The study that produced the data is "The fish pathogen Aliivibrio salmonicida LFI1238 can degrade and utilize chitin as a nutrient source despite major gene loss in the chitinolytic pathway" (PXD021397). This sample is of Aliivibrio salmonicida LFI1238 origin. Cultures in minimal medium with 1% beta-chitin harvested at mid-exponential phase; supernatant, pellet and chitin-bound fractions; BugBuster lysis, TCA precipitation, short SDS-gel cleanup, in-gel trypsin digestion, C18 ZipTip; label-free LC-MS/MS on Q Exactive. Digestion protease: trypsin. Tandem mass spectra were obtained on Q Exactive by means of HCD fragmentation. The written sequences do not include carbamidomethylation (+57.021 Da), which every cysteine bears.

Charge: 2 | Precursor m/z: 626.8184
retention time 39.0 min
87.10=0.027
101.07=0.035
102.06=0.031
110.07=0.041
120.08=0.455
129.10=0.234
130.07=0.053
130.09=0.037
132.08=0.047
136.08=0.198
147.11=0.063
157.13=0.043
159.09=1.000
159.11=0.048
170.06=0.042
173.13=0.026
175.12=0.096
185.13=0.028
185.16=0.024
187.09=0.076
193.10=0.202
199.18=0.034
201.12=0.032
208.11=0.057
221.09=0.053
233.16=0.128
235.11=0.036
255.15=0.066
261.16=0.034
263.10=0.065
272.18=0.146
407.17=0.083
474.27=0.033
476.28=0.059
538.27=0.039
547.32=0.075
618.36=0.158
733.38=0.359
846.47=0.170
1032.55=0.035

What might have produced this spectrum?
GYWIDAASTLR
Estimated confidence: very high, 99%

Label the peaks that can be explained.
136.08: Imm-Y, 159.09: Imm-W, 175.12: y1, 193.10: a2, 221.09: b2, 407.17: b3, 476.28: y4, 547.32: y5, 618.36: y6, 733.38: y7, 846.47: y8, 1032.55: y9

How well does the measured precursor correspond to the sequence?
Calc. m/z 626.8197, error -2.0 ppm.

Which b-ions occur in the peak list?
b2 and b3.

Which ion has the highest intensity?
The identity of the m/z 159.09 peak is Imm-W: the immonium ion of tryptophan.